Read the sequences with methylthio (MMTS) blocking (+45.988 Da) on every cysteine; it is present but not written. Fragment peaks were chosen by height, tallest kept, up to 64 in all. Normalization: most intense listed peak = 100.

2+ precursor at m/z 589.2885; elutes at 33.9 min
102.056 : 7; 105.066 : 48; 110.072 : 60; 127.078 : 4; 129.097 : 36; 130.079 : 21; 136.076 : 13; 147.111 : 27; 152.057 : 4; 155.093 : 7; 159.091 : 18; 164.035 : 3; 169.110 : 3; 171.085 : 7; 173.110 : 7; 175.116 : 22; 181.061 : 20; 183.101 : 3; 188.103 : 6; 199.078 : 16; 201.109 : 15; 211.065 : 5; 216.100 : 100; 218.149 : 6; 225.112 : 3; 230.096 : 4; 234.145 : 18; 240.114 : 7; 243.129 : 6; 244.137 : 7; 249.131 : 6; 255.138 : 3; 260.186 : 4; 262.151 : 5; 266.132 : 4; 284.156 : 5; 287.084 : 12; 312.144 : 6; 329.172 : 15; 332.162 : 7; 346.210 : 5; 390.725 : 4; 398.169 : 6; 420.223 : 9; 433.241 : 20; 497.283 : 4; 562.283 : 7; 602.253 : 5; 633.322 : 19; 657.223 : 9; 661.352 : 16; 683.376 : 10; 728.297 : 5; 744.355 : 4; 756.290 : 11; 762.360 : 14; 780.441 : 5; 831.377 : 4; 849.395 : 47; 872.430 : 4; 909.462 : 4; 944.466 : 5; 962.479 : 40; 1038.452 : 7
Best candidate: SQLSEAESQAK (99%)
Monoisotopic mass: 1176.5622 Da | Share of listed intensity explained: 38% | Bonds covered: 9 of 10 | Stretches of unproven order: S1-Q2
Ion assignments:
102.056 : 7 = imm. E; 105.066 : 48 = none; 110.072 : 60 = none; 127.078 : 4 = none; 129.097 : 36 = none; 130.079 : 21 = none; 136.076 : 13 = none; 147.111 : 27 = y1; 152.057 : 4 = none; 155.093 : 7 = none; 159.091 : 18 = none; 164.035 : 3 = none; 169.110 : 3 = none; 171.085 : 7 = none; 173.110 : 7 = none; 175.116 : 22 = none; 181.061 : 20 = none; 183.101 : 3 = none; 188.103 : 6 = a2; 199.078 : 16 = none; 201.109 : 15 = none; 211.065 : 5 = none; 216.100 : 100 = b2; 218.149 : 6 = y2; 225.112 : 3 = none; 230.096 : 4 = none; 234.145 : 18 = none; 240.114 : 7 = none; 243.129 : 6 = none; 244.137 : 7 = none; 249.131 : 6 = none; 255.138 : 3 = none; 260.186 : 4 = none; 262.151 : 5 = none; 266.132 : 4 = none; 284.156 : 5 = none; 287.084 : 12 = none; 312.144 : 6 = none; 329.172 : 15 = none; 332.162 : 7 = none; 346.210 : 5 = y3; 390.725 : 4 = none; 398.169 : 6 = none; 420.223 : 9 = none; 433.241 : 20 = y4; 497.283 : 4 = none; 562.283 : 7 = y5; 602.253 : 5 = none; 633.322 : 19 = y6; 657.223 : 9 = none; 661.352 : 16 = none; 683.376 : 10 = none; 728.297 : 5 = b7-NH3; 744.355 : 4 = y7-H2O; 756.290 : 11 = none; 762.360 : 14 = y7; 780.441 : 5 = none; 831.377 : 4 = y8-H2O; 849.395 : 47 = y8; 872.430 : 4 = none; 909.462 : 4 = none; 944.466 : 5 = y9-H2O; 962.479 : 40 = y9; 1038.452 : 7 = none

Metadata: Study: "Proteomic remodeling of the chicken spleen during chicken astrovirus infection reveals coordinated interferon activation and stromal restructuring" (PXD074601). Sample origin: Gallus gallus. Experimental condition: strain: specific-pathogen-free White Leghorn; material: spleen; time: 4 days post-infection. Proteins were subjected to digestion with trypsin. Acquired on Q Exactive.